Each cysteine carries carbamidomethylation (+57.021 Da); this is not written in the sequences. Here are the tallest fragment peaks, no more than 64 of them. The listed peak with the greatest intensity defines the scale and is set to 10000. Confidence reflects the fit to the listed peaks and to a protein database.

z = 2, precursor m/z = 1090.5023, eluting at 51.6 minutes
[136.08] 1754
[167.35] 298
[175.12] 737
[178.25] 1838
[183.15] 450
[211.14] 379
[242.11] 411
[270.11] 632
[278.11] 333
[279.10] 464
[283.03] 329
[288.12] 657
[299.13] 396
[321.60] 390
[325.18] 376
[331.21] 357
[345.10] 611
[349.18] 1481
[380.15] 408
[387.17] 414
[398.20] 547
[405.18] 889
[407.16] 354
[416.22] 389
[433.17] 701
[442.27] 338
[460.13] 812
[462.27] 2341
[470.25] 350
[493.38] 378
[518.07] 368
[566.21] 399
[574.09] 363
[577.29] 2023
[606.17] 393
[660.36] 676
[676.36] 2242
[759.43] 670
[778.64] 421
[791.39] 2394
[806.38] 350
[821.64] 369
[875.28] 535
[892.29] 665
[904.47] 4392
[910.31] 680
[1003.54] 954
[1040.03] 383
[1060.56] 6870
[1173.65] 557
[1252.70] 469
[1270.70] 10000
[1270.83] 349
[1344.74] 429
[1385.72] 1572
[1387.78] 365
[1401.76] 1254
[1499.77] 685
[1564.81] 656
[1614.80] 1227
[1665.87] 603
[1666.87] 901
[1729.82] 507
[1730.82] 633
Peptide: EGTYDN(+0.98)NDPIGVLDVDISSR, 0.95
Formula: C91H142N24O38 | Calculated monoisotopic mass: 2178.9917 Da | Share of listed intensity explained: 73% | Measured neutral mass: 2178.990 Da
Annotated peaks:
[136.08] 1754 (imm Y)
[167.35] 298 (?)
[175.12] 737 (y1)
[178.25] 1838 (?)
[183.15] 450 (int PI-28)
[211.14] 379 (int PI)
[242.11] 411 (?)
[270.11] 632 (b3-18)
[278.11] 333 (?)
[279.10] 464 (int YD)
[283.03] 329 (?)
[288.12] 657 (b3)
[299.13] 396 (?)
[321.60] 390 (?)
[325.18] 376 (?)
[331.21] 357 (?)
[345.10] 611 (int DN(+0.98)N)
[349.18] 1481 (y3)
[380.15] 408 (int TYD)
[387.17] 414 (?)
[398.20] 547 (?)
[405.18] 889 (?)
[407.16] 354 (?)
[416.22] 389 (?)
[433.17] 701 (b4-18)
[442.27] 338 (?)
[460.13] 812 (int DN(+0.98)ND)
[462.27] 2341 (y4)
[470.25] 350 (?)
[493.38] 378 (?)
[518.07] 368 (?)
[566.21] 399 (b5)
[574.09] 363 (?)
[577.29] 2023 (y5)
[606.17] 393 (?)
[660.36] 676 (?)
[676.36] 2242 (y6)
[759.43] 670 (?)
[778.64] 421 (?)
[791.39] 2394 (y7)
[806.38] 350 (?)
[821.64] 369 (?)
[875.28] 535 (?)
[892.29] 665 (b8-18)
[904.47] 4392 (y8)
[910.31] 680 (b8)
[1003.54] 954 (y9)
[1040.03] 383 (?)
[1060.56] 6870 (y10)
[1173.65] 557 (y11)
[1252.70] 469 (y12-18)
[1270.70] 10000 (y12)
[1270.83] 349 (?)
[1344.74] 429 (?)
[1385.72] 1572 (y13)
[1387.78] 365 (?)
[1401.76] 1254 (?)
[1499.77] 685 (y14)
[1564.81] 656 (?)
[1614.80] 1227 (y15)
[1665.87] 603 (?)
[1666.87] 901 (?)
[1729.82] 507 (y16)
[1730.82] 633 (y16+i)

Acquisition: The sample derives from Prevotella intermedia ATCC 25611 = DSM 20706. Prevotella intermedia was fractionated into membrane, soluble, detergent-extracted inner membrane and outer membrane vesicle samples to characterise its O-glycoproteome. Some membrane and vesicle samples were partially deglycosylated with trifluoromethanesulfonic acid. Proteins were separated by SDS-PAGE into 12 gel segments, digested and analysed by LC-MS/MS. Recorded for this sample: strain: ATCC 25611. Digestion enzyme: trypsin. Acquisition instrument: Orbitrap Fusion Lumos.